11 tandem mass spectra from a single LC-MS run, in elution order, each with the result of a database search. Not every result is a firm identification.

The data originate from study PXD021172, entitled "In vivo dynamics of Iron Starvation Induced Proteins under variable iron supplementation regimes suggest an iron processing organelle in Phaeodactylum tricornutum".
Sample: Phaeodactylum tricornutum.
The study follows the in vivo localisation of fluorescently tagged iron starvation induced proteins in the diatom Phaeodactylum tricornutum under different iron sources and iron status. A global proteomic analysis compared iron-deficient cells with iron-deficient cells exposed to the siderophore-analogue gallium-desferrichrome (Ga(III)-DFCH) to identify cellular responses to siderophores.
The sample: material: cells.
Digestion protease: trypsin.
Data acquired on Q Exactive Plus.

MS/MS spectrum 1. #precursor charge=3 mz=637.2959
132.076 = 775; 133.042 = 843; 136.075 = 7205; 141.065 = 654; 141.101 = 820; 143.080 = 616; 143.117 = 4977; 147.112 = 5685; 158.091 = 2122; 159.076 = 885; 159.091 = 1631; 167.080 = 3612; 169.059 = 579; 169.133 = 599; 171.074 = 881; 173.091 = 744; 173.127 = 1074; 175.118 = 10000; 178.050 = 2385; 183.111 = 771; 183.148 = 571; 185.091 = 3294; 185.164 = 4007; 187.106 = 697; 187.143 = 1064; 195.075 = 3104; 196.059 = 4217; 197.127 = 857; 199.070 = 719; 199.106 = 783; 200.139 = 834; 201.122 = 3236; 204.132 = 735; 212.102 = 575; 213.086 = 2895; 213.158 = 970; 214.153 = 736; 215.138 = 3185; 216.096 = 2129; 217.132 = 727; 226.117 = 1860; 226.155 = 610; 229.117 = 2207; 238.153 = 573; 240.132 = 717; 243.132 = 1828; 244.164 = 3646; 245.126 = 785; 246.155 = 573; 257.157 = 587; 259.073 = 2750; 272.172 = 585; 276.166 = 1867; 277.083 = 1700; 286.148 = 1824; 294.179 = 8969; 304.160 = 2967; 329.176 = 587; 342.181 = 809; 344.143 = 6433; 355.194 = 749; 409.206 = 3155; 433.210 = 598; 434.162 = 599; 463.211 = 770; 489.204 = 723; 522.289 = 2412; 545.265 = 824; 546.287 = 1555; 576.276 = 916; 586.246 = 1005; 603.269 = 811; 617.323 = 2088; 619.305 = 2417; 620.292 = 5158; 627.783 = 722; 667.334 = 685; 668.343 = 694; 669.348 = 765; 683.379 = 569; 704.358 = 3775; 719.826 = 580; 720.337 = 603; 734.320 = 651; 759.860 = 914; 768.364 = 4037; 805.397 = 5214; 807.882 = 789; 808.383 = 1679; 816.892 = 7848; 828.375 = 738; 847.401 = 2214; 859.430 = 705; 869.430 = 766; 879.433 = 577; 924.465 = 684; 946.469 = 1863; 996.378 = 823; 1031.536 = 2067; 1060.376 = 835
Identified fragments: 175.118 [y1], 304.160 [y2], 433.210 [y3], 546.287 [y4], 617.323 [y5], 704.358 [y6], 805.397 [y7], 719.826 [y12^2], 768.364 [y13^2], 816.892 [y14^2], 277.083 [b2], 603.269 [b10^2], 158.091 [y1-NH3], 286.148 [y2-H2O], 759.860 [y13-NH3^2], 807.882 [y14-H2O^2], 808.383 [y14-NH3^2], 213.086 [b2-CH4SO], 259.073 [b2-H2O], 342.181 [int. PPF], 586.246 [int. PPFED]
Likeliest peptide: EM(+15.99)PPFEDNKTSALEER at M+1 (confidence 99%)
Elemental formula: C80H125N21O31S | Monoisotopic mass: 1907.8571 Da | Share of listed intensity explained: 30% | Protein match: AP-2 complex subunit alpha (AP1alpha, B7FY75) | Residues: 657-672

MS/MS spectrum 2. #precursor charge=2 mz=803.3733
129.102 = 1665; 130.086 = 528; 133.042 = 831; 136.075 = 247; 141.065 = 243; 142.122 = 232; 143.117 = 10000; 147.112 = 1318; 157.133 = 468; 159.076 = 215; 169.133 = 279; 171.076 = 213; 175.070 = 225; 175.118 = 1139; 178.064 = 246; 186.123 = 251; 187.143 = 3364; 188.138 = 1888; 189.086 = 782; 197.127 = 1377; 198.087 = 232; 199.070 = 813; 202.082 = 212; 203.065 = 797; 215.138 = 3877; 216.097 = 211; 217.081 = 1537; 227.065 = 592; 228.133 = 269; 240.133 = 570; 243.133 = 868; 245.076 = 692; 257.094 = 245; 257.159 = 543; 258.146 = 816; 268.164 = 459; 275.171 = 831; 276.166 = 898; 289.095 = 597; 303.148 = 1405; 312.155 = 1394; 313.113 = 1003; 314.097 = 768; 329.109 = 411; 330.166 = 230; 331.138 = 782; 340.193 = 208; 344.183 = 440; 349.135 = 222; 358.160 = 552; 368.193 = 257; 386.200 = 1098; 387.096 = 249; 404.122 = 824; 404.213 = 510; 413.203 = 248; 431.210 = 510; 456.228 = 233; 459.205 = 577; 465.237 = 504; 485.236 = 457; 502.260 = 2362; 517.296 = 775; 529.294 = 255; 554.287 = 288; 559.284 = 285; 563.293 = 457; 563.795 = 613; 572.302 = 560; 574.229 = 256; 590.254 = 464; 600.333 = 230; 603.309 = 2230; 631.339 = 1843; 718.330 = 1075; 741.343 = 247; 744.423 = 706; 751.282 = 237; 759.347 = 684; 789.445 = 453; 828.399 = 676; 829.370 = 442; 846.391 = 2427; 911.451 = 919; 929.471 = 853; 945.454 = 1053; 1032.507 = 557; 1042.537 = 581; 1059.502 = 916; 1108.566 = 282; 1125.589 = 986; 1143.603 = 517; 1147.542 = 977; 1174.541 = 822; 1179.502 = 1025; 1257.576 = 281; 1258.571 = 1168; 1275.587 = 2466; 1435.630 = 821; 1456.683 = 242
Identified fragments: 175.118 [y1], 276.166 [y2], 502.260 [y4], 603.309 [y5], 718.330 [y6], 846.391 [y7], 945.454 [y8], 1059.502 [y9], 1174.541 [y10], 1275.587 [y11], 217.081 [b2], 330.166 [b3], 431.210 [b4], 759.347 [b7], 485.236 [y4-NH3], 829.370 [y7-NH3], 1257.576 [y11-H2O], 1258.571 [y11-NH3], 199.070 [b2-H2O], 312.155 [b3-H2O], 413.203 [b4-H2O], 741.343 [b7-H2O], 189.086 [a2]
Likeliest peptide: DTITDNVQDTPETR at M+1 (confidence 99%)
Elemental formula: C64H105N19O29 | Monoisotopic mass: 1603.7326 Da | Share of listed intensity explained: 28% | Protein match: Uncharacterized protein (PTTT1_LOCUS52116, A0A8J9TZC9) | Residues: 290-303

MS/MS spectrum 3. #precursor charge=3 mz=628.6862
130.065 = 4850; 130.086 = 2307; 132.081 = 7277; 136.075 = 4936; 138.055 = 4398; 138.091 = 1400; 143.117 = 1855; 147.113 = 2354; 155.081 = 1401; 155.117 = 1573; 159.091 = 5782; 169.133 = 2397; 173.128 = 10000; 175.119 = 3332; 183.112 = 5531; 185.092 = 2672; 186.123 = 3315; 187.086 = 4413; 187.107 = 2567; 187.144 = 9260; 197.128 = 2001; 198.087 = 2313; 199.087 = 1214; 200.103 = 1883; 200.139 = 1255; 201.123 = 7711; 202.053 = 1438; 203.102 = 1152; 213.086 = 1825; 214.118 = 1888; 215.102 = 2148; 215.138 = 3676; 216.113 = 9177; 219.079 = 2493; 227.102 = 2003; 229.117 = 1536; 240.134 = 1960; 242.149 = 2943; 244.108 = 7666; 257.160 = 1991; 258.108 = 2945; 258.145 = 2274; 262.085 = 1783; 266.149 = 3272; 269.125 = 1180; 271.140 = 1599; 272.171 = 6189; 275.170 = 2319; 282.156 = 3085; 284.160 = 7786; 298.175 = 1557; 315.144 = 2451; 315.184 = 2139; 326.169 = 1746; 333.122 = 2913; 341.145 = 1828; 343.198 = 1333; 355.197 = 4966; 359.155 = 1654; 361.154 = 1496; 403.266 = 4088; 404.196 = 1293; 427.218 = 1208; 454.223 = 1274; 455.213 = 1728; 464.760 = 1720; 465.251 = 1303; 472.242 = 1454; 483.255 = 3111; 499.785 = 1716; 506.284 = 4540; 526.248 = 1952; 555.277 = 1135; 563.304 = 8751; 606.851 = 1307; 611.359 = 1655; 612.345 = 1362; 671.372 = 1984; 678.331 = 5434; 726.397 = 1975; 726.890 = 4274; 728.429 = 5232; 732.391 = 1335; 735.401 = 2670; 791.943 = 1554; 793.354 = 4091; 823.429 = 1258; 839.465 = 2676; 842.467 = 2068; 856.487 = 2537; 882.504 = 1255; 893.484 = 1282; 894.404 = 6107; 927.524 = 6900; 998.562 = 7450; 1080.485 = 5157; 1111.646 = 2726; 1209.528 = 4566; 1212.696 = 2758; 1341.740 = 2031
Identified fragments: 147.113 [y1], 275.170 [y2], 138.091 [y2^2], 403.266 [y3], 315.184 [y5^2], 728.429 [y6], 856.487 [y7], 927.524 [y8], 998.562 [y9], 499.785 [y9^2], 1111.646 [y10], 1212.696 [y11], 606.851 [y11^2], 1341.740 [y12], 671.372 [y12^2], 735.401 [y13^2], 791.943 [y14^2], 842.467 [y15^2], 201.123 [b2], 130.086 [y1-NH3], 257.160 [y2-H2O], 258.145 [y2-NH3], 839.465 [y7-NH3], 726.397 [y13-H2O^2], 726.890 [y13-NH3^2], 183.112 [b2-H2O], 284.160 [b3-H2O], 173.128 [a2], 271.140 [int. AAQ], 326.169 [int. VPE], 341.145 [int. QET-H2O], 343.198 [int. TLQ], 355.197 [int. PEK], 359.155 [int. QET], 472.242 [int. TLQE], 483.255 [int. PEKQ]
Likeliest peptide: VTTLQETLAAQVPEKQK (confidence 99%)
Elemental formula: C82H142N22O28 | Monoisotopic mass: 1883.0364 Da | Share of listed intensity explained: 38% | Protein match: Uncharacterized protein (PTTT1_LOCUS31350, A0A8J9T8W3) | Residues: 19-35

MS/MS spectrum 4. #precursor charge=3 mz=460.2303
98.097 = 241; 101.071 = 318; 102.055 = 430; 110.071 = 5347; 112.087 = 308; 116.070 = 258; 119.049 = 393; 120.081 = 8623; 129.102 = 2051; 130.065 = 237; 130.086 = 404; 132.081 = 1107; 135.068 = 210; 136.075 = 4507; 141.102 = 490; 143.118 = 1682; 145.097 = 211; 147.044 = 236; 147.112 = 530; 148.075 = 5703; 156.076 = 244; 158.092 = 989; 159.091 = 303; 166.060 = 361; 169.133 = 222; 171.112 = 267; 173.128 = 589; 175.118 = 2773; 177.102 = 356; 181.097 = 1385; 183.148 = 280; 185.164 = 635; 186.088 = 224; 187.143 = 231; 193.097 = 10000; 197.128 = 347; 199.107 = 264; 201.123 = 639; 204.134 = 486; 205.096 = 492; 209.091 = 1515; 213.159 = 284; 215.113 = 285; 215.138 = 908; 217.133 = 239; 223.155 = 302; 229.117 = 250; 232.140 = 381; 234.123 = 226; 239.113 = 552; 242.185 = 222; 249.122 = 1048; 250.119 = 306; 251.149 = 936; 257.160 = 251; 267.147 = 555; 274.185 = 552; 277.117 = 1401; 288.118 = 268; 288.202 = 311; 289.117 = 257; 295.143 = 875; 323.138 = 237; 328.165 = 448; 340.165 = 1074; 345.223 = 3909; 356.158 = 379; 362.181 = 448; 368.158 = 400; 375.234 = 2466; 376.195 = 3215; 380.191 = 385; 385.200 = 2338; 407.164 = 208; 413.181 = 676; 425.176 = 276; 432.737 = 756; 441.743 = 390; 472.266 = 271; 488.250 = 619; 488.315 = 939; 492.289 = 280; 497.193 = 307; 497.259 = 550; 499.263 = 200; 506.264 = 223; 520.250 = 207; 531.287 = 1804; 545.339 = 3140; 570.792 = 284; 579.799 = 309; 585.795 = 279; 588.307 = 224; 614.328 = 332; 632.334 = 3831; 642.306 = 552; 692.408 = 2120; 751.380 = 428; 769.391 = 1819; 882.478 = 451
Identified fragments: 175.118 [y1], 232.140 [y2], 345.223 [y3], 531.287 [y5], 632.334 [y6], 769.391 [y7], 385.200 [y7^2], 882.478 [y8], 441.743 [y8^2], 506.264 [y9^2], 579.799 [y10^2], 368.158 [b2], 158.092 [y1-NH3], 215.113 [y2-NH3], 614.328 [y6-H2O], 751.380 [y7-H2O], 376.195 [y7-H2O^2], 432.737 [y8-H2O^2], 497.259 [y9-H2O^2], 570.792 [y10-H2O^2], 193.097 [a1], 340.165 [a2], 143.118 [int. LG-CO], 171.112 [int. LG], 201.123 [int. DL-CO], 223.155 [int. IH-CO], 229.117 [int. DL], 239.113 [int. HT], 249.122 [int. FE-CO], 251.149 [int. IH], 277.117 [int. FE], 288.118 [int. TAD], 362.181 [int. EIH-H2O], 380.191 [int. EIH], 425.176 [int. HTAD], 102.055 [imm E], 110.071 [imm H], 112.087 [imm R-NH3], 120.081 [imm F], 136.075 [imm Y]
Likeliest peptide: (+57.02)-YFEIHTADLGR (confidence 85%)
Elemental formula: C62H91N17O19 | Monoisotopic mass: 1377.6677 Da | Share of listed intensity explained: 62% | Protein match: Annexin (PHATR_44109, B5Y5D4) | Residues: 137-147

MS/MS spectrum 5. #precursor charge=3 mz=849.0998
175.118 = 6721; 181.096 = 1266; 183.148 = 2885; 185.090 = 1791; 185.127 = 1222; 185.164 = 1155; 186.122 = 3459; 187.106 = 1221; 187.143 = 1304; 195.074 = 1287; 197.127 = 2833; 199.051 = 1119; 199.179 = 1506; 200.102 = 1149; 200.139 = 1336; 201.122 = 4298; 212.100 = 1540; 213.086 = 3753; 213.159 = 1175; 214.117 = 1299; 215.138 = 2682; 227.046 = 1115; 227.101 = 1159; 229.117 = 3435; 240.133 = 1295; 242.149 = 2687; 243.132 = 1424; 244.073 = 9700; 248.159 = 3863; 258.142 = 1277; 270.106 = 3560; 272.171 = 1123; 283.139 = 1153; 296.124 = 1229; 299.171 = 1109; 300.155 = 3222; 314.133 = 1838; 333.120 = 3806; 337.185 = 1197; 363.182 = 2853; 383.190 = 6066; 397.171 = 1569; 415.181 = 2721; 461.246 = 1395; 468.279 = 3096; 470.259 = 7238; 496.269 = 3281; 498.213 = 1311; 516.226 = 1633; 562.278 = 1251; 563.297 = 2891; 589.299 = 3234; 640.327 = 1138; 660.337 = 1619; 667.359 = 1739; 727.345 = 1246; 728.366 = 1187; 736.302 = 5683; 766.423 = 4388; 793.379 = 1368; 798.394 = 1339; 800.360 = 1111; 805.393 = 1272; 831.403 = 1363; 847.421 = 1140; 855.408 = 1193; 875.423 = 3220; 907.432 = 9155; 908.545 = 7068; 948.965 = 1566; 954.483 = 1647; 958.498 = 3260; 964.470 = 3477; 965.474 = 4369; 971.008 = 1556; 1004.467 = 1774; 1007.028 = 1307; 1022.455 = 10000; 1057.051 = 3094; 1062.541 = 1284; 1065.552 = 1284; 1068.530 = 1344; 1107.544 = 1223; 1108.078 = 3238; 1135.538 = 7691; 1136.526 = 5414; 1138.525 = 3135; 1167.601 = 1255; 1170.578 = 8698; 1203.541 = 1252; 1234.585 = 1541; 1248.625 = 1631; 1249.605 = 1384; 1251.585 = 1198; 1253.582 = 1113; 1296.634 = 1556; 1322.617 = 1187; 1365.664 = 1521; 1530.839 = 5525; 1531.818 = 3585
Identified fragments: 248.159 [y2], 363.182 [y3], 563.297 [y5], 793.379 [y7], 907.432 [y9], 1022.455 [y10], 1135.538 [y11], 1248.625 [y12], 186.122 [b2], 798.394 [b9], 855.408 [b10], 954.483 [b11], 1068.530 [b12], 1167.601 [b13], 1296.634 [b14], 240.133 [int. GSI-H2O], 258.142 [int. GSI]
Likeliest peptide: GKGSISGPNGVNVELLDGGTESIDTK at M+1 (confidence 99%)
Elemental formula: C106H178N30O42 | Monoisotopic mass: 2543.2715 Da | Share of listed intensity explained: 21% | Protein match: Dihydrolipoyl dehydrogenase (DLDH, B7FVM3) | Residues: 144-169

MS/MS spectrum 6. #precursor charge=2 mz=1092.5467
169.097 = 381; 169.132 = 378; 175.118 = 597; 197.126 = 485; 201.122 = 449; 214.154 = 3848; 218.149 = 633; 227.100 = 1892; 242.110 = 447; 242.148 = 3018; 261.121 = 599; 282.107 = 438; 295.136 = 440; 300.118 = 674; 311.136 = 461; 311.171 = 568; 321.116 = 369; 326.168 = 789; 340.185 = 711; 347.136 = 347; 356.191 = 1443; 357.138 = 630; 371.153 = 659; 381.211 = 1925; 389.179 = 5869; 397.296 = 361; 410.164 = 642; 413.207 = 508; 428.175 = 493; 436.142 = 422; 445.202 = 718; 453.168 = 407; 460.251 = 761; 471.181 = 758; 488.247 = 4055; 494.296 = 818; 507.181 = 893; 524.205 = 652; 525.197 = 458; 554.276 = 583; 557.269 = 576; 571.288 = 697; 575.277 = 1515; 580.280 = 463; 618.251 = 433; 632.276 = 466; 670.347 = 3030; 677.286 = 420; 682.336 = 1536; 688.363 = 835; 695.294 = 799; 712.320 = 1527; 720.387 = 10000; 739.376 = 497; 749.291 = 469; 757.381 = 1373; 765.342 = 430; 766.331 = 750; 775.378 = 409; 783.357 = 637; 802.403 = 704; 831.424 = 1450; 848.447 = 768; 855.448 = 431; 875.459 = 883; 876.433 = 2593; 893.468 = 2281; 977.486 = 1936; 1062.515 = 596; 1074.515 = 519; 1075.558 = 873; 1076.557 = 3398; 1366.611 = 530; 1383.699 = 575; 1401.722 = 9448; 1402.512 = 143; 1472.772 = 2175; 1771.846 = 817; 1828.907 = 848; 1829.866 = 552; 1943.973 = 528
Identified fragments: 218.149 [y2], 381.211 [y3], 494.296 [y4], 720.387 [y6], 848.447 [y7], 977.486 [y8], 1076.557 [y9], 1401.722 [y12], 1472.772 [y13], 1771.846 [y16], 1828.907 [y17], 242.148 [b2], 356.191 [b3], 413.207 [b4], 712.320 [b7], 783.357 [b8], 201.122 [y2-NH3], 831.424 [y7-NH3], 1383.699 [y12-H2O], 695.294 [b7-NH3], 765.342 [b8-H2O], 766.331 [b8-NH3], 214.154 [a2], 169.097 [int. AP], 227.100 [int. PE], 242.110 [int. GPS], 282.107 [int. PSD-H2O], 300.118 [int. PSD], 326.168 [int. PEV], 340.185 [int. PEL], 357.138 [int. GPSD], 371.153 [int. PSDA], 554.276 [int. PEVVE], 682.336 [int. PEVVEQ]
Likeliest peptide: (+57.02)-LANGPSDAPEVVEQPELYAK (confidence 65%)

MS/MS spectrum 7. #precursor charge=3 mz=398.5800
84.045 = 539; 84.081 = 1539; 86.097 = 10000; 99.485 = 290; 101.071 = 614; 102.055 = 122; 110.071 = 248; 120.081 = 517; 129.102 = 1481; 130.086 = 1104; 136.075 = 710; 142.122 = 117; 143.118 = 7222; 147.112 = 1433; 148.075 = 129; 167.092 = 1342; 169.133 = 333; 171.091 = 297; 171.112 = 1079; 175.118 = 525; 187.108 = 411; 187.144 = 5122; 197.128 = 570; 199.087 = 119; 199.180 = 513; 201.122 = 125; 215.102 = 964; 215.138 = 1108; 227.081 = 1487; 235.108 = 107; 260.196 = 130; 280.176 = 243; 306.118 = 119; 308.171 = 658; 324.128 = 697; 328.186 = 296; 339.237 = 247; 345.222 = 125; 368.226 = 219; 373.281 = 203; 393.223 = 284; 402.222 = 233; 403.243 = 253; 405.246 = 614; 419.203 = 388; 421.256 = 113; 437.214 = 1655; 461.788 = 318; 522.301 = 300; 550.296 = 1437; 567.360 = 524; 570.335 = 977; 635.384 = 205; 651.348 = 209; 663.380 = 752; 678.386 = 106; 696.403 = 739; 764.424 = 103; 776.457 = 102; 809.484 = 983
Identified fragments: 147.112 [y1], 260.196 [y2], 373.281 [y3], 187.144 [y3^2], 567.360 [y4], 696.403 [y5], 809.484 [y6], 405.246 [y6^2], 461.788 [y7^2], 171.112 [b2], 129.102 [y1-H2O], 130.086 [y1-NH3], 678.386 [y5-H2O], 402.222 [b7-H2O^2], 143.118 [a2], 197.128 [int. LT-H2O], 215.138 [int. LT], 280.176 [int. H(+57.02)L-CO], 306.118 [int. EH(+57.02)-H2O], 308.171 [int. H(+57.02)L], 324.128 [int. EH(+57.02)], 419.203 [int. LEH(+57.02)-H2O], 421.256 [int. H(+57.02)LI], 437.214 [int. LEH(+57.02)], 550.296 [int. LLEH(+57.02)], 84.045 [imm E-H2O], 84.081 [imm K-NH3], 86.097 [imm L/I], 102.055 [imm E], 110.071 [imm H]
Likeliest peptide: GLTLLEH(+57.02)LIK (confidence 75%)

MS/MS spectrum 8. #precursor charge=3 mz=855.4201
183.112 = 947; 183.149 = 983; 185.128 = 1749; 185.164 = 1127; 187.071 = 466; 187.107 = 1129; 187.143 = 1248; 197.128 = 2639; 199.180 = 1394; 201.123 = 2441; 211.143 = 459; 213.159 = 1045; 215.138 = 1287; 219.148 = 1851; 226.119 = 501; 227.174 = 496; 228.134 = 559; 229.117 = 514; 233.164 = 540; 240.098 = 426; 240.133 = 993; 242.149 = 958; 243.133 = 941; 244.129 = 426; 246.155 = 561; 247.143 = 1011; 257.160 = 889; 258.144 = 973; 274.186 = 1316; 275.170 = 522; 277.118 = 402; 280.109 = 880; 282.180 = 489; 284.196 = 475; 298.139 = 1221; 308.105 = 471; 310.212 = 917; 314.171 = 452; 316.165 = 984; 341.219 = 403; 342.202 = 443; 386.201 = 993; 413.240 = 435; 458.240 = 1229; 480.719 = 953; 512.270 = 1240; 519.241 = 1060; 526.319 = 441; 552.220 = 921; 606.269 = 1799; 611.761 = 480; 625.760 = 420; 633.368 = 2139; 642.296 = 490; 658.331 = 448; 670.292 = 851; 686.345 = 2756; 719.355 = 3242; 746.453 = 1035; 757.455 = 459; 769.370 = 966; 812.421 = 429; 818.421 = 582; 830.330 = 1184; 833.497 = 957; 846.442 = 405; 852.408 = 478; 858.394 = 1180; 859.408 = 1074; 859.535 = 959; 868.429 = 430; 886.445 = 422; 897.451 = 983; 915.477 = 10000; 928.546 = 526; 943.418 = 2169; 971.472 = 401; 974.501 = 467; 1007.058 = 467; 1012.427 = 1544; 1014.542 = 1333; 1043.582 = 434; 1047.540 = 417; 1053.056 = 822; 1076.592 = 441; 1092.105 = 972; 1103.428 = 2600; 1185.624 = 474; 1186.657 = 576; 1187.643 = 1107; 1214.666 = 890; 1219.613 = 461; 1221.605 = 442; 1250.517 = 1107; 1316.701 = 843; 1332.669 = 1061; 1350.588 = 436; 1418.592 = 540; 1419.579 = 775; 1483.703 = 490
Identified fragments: 275.170 [y2], 519.241 [y4], 606.269 [y5], 719.355 [y6], 818.421 [y7], 915.477 [y8], 458.240 [y8^2], 1014.542 [y9], 1214.666 [y11], 670.292 [b6], 830.330 [b7], 943.418 [b8], 1103.428 [b9], 552.220 [b9^2], 1250.517 [b10], 625.760 [b10^2], 257.160 [y2-H2O], 258.144 [y2-NH3], 386.201 [y3-H2O], 897.451 [y8-H2O], 1418.592 [b12-H2O], 1419.579 [b12-NH3], 642.296 [a6], 310.212 [int. LVP], 512.270 [int. PVLSD]
Likeliest peptide: VGHDNFC(+57.02)LC(+57.02)FVSLVPVLSDEQK at M+1 (confidence 99%)
Elemental formula: C113H175N29O35S2 | Monoisotopic mass: 2562.2247 Da | Share of listed intensity explained: 37% | Protein match: CTP synthase (glutamine hydrolyzing) (PTTT1_LOCUS34962, A0A8J9S9G7) | Residues: 170-191

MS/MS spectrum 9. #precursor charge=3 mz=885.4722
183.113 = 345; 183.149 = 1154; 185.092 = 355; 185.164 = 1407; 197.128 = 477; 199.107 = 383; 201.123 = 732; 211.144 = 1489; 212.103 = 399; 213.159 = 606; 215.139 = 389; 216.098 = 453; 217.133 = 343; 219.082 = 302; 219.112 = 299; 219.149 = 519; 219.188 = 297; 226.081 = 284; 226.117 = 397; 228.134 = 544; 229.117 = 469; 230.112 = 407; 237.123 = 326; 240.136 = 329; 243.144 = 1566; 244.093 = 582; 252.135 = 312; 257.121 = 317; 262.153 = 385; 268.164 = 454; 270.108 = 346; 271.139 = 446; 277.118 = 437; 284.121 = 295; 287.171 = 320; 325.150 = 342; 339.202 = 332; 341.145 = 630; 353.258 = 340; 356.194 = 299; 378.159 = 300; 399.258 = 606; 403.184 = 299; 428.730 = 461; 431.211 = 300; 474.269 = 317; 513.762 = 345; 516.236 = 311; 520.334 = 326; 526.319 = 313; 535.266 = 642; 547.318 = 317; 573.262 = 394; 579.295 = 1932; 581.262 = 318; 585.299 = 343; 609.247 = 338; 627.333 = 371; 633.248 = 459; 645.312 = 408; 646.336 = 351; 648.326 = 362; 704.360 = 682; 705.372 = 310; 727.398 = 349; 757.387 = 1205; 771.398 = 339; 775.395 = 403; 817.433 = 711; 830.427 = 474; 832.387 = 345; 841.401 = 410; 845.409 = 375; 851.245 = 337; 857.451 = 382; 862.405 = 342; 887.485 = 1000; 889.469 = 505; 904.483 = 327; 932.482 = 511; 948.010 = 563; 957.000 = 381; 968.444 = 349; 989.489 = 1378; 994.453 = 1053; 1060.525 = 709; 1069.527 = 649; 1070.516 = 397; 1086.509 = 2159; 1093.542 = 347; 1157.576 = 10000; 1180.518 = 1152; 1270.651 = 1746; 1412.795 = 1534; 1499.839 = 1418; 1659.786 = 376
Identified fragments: 474.269 [y4], 704.360 [y6], 817.433 [y7], 932.482 [y8], 989.489 [y9], 1060.525 [y10], 1157.576 [y11], 579.295 [y11^2], 771.398 [y22^3], 213.159 [b2], 573.262 [b5], 757.387 [b7], 1086.509 [b10], 1270.651 [b12], 585.299 [y5-H2O], 627.333 [y12-NH3^2], 185.164 [a2], 226.117 [int. PAG], 244.093 [int. AGD], 339.202 [int. LPAG], 341.145 [int. PAGD]
Likeliest peptide: VLEAC(+57.02)ALVDDLAILPAGDLTEIGER at M+1 (confidence 90%)
Elemental formula: C115H193N29O40S | Monoisotopic mass: 2652.3680 Da | Share of listed intensity explained: 42% | Protein match: AAA+ ATPase domain-containing protein (PTTT1_LOCUS43004, A0A8J9SCM1) | Residues: 119-143

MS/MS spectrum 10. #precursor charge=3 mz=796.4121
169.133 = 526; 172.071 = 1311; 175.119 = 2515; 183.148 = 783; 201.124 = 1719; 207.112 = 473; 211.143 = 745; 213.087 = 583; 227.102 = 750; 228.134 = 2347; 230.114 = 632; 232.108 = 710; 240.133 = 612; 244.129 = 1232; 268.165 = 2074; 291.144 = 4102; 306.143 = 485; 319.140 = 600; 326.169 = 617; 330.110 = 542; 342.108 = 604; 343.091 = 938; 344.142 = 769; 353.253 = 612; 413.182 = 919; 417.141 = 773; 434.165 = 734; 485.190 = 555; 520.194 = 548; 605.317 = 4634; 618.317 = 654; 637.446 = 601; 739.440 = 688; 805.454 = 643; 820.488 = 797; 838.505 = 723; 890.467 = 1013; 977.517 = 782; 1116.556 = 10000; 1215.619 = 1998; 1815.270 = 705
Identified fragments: 175.119 [y1], 605.317 [y4], 890.467 [y6], 1116.556 [y8], 1215.619 [y9], 977.517 [y16^2], 172.071 [b1], 319.140 [b2], 434.165 [b3], 417.141 [b3-NH3], 291.144 [a2], 183.148 [int. PL-CO], 211.143 [int. PL], 213.087 [int. DP], 227.102 [int. PE], 268.165 [int. PLG], 326.169 [int. DPL], 413.182 [int. PEW]
Likeliest peptide: (+57.02)-NFDPLGLTEKVPEWVPWFR (confidence 40%)

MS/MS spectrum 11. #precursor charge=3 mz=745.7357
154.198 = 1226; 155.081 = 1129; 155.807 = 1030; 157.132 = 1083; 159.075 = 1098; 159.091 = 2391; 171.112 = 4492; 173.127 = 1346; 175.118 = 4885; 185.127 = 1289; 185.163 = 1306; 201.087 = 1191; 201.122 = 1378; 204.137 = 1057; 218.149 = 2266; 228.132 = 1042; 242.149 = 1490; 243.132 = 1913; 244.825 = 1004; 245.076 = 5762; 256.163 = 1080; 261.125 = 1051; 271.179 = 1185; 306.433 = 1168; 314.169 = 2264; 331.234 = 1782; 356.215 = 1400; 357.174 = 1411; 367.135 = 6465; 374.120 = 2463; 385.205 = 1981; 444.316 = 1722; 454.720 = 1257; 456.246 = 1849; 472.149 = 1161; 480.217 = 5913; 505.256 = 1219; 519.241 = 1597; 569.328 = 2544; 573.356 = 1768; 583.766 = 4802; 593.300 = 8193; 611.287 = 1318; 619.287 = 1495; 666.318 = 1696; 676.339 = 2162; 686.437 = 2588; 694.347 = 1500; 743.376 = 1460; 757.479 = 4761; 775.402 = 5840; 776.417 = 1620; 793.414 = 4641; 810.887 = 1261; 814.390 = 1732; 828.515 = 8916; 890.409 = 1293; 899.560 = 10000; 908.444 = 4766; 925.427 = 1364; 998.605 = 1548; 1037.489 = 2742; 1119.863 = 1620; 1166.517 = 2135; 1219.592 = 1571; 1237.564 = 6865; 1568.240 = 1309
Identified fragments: none
Likeliest peptide: no confident match